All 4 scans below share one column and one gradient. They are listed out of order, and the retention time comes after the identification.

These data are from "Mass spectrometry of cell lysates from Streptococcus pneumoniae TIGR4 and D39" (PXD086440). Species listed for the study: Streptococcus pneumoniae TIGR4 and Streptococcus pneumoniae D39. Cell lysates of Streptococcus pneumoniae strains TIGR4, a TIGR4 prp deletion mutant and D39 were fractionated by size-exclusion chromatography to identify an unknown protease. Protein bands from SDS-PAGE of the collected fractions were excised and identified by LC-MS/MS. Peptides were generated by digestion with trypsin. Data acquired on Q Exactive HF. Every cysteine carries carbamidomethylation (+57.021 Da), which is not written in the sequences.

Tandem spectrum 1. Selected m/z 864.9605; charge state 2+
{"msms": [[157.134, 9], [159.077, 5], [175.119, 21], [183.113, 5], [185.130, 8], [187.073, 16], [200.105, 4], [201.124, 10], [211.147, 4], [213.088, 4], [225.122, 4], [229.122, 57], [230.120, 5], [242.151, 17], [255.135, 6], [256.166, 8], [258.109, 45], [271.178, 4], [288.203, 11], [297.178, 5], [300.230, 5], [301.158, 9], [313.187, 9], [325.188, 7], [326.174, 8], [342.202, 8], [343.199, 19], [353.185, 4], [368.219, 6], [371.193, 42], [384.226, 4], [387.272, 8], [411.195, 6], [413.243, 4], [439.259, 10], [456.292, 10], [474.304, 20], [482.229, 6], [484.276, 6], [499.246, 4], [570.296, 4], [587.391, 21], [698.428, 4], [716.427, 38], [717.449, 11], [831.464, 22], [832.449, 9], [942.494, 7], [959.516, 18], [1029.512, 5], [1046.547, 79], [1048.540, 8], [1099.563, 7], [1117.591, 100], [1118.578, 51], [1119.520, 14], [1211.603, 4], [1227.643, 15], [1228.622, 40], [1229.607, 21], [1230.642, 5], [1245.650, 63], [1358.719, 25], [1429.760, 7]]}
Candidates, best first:
1. LDAALQASQDELSVIR - 0.99
Fragment ions:
157.13  int(AL-CO)
159.08  int(AS)
175.12  y_1
185.13  int(AL)
187.07  int(DA)
200.11  int(QA)
201.12  a_2
229.12  b_2
242.15  int(LQ)
256.17  int(AAL)
258.11  int(DAA)
271.18  y_2-NH3
288.20  y_2
313.19  int(ALQ)
343.20  a_4
353.19  b_4-H2O
371.19  b_4
384.23  int(AALQ)
387.27  y_3
456.29  y_4-H2O
474.30  y_4
484.28  b_5
587.39  y_5
698.43  y_6-H2O
716.43  y_6
831.46  y_7
942.49  y_8-NH3
959.52  y_8
1029.51  y_9-NH3
1046.55  y_9
1099.56  y_10-H2O
1117.59  y_10
1227.64  y_11-H2O
1228.62  y_11-NH3
1245.65  y_11
1358.72  y_12
1429.76  y_13
Recorded at 69.9 min

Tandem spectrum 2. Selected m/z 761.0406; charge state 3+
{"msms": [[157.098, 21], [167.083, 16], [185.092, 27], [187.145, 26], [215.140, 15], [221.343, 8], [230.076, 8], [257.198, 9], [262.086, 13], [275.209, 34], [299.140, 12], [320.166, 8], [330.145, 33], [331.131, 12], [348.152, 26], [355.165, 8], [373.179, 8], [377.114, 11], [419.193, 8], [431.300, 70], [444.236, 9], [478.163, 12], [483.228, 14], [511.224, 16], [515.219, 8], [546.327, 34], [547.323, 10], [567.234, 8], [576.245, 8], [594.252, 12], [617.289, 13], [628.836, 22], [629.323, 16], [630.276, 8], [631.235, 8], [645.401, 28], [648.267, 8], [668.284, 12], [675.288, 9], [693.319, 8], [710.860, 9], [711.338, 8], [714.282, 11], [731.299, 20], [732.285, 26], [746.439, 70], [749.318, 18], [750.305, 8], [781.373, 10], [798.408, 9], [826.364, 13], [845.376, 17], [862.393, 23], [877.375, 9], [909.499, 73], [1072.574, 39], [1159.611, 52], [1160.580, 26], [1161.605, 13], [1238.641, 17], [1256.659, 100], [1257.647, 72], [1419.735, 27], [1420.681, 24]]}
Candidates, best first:
1. ITDNM(ox)TGIYPSYYTVDGVKK - 0.99
Fragment ions:
157.10  int(GV)
167.08  int(PS-H2O)
185.09  int(PS)
187.15  a_2
215.14  b_2
257.20  y_2-H2O
262.09  int(NM(ox))
275.21  y_2
377.11  int(DNM(ox))
431.30  y_4
478.16  int(TDNM(ox))
511.22  int(YPSY)
515.22  int(SYYT)
546.33  y_5
628.84  y_11++
645.40  y_6
711.34  int(PSYYTV)
731.30  b_7-H2O
732.29  b_7-NH3
746.44  y_7
749.32  b_7
798.41  b_8-CH4SO
845.38  b_8-NH3
862.39  b_8
909.50  y_8
1072.57  y_9
1159.61  y_10
1238.64  y_11-H2O
1256.66  y_11
1419.74  y_12
Recorded at 62.3 min

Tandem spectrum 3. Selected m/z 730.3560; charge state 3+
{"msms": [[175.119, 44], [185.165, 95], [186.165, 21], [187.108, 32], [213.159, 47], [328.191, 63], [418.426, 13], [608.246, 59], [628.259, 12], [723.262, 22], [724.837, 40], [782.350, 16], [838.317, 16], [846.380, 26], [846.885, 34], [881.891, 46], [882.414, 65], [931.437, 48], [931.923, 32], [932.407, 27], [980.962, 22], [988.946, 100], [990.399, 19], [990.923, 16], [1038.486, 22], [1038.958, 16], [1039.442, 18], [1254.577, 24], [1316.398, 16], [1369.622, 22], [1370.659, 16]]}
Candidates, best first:
1. LVDVAQDVIIREDDCGTDR - 0.99
Fragment ions:
175.12  y_1
185.17  a_2
186.17  a_2 13C
213.16  b_2
328.19  b_3
608.25  y_5
723.26  y_6
724.84  y_12++
782.35  y_13++
846.38  y_14++
846.89  y_14++ 13C
881.89  y_15++
931.44  y_16++
988.95  y_17++
1038.49  y_18++
Recorded at 66.5 min

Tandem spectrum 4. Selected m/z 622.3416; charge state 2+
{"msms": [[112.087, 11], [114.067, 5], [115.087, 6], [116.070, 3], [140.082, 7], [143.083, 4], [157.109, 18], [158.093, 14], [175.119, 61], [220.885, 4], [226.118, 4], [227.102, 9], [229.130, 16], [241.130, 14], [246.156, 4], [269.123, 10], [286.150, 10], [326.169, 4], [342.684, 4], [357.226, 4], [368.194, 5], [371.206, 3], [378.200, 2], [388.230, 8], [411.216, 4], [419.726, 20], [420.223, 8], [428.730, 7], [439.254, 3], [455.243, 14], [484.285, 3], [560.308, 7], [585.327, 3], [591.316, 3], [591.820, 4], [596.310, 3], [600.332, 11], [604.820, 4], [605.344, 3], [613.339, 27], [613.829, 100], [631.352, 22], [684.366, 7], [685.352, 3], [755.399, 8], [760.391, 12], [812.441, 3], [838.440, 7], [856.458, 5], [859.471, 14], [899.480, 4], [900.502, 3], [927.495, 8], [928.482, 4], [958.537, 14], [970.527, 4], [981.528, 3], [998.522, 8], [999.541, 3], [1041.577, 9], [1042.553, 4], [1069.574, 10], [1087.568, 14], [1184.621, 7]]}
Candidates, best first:
1. REVVEAATAAAR - 0.99
Fragment ions:
112.09  R-NH3 immonium
115.09  int(AA-CO)
143.08  int(AA)
157.11  y_1-H2O
158.09  y_1-NH3
175.12  y_1
229.13  y_2-NH3
246.16  y_2
269.12  b_2-NH3
286.15  b_2
342.68  b_6++
357.23  a_3
368.19  b_3-NH3
371.21  y_4-NH3
378.20  b_7++
388.23  y_4
419.73  b_8-H2O++
420.22  b_8-NH3++
428.73  b_8++
455.24  b_9-H2O++
484.29  b_4
560.31  y_6
596.31  b_5-NH3
613.34  b_5
613.83  parent-NH3++
631.35  y_7
684.37  b_6
755.40  b_7
760.39  y_8
838.44  b_8-H2O
856.46  b_8
859.47  y_9
927.50  b_9
958.54  y_10
970.53  a_10
998.52  b_10
1069.57  b_11
1087.57  y_11
Recorded at 16.1 min